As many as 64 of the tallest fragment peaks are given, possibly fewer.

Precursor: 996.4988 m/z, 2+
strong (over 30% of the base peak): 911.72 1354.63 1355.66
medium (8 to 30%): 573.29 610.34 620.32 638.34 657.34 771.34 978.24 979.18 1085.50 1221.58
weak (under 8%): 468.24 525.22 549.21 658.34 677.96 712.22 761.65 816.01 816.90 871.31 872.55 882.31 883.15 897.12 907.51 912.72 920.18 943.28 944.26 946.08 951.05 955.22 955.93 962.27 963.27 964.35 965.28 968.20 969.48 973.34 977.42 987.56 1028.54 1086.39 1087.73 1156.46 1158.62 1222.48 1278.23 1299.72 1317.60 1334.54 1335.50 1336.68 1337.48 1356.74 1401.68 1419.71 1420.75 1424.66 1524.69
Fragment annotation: 573.29 = y5; 771.34 = y7 +PT; 1028.54 = y9 +EQ; 1085.50 = y10 +G; 1156.46 = y11 +A; 1354.63 = y13 +PT; 677.96 = y13 2+; 1524.69 = y15 +GI; 911.72 = y18 2+ +PAE; 468.24 = b5; 525.22 = b6 +G; 638.34 = b7 +I; 907.51 = b10 +PTA; 1221.58 = b13 +GEQ; 1419.71 = b15 +PT; 657.34 = y6-NH3; 882.31 = y8-NH3; 620.32 = b7-H2O; 1401.68 = b15-H2O; 610.34 = a7; 987.56 = precursor-H2O 2+; 658.34 = y6-NH3 iso1; 1086.39 = y10 iso1; 1222.48 = b13 iso1; 1355.66 = y13 iso1; 1420.75 = b15 iso1
Sequence: GLPAEGIPTAGEQPTPAEEK - confident
Mods: none | Precursor mass error: -0.9 ppm | Intensity explained: 68% | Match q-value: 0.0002 | Precursor neutral mass: 1990.983 Da | Stretches of unproven order: G1-L2, P3-E5, P8-T9, E12-Q13, P14-T15, P16-K20

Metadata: Proteins were digested with trypsin. MS/MS fragmentation: CID. The fragment scans are low resolution (about ±0.5 m/z).